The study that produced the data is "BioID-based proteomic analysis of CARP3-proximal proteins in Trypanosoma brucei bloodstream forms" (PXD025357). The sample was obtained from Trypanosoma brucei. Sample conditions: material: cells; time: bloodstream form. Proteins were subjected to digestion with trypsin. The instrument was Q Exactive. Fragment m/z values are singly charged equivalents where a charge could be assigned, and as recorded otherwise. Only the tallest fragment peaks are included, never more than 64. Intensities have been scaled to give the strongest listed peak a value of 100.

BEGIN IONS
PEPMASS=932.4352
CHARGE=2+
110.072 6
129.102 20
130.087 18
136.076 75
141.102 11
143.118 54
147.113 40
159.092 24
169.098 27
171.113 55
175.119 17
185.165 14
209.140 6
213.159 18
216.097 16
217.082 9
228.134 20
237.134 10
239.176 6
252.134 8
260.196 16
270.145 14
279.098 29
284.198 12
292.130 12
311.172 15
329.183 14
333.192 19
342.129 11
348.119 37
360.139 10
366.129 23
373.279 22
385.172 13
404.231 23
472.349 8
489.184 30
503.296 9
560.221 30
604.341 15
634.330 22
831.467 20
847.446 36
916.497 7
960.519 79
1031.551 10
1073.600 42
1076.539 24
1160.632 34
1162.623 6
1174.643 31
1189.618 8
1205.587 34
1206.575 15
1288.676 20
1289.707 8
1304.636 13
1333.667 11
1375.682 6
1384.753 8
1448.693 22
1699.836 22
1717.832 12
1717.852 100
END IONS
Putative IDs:
#1 (+42.01)-TSEEAVEC(+57.02)TDALELVR: 90%
Modifications: acetylation on the N-terminus and carbamidomethylation on C8
Formula: C76H126N20O32S
Theoretical neutral mass: 1862.8568 Da
Error: -0.5 ppm
Bonds covered: 7 of 15
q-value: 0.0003
Protein match: Paraflagellar rod component (25N14.185, Q586J7)
Residues: 2-17
Precursor neutral mass: 1862.856 Da
Order not fixed by the main ion series: T1-E3, T9-V15
Peak annotations:
ion	m/z
y_10	1205.587
b_4	489.184
b_5	560.221
y_9	1076.539
y_1	175.119
y_11	1304.636
b_3-H2O	342.129
b_3	360.139
y_8	916.497
y_12	1375.682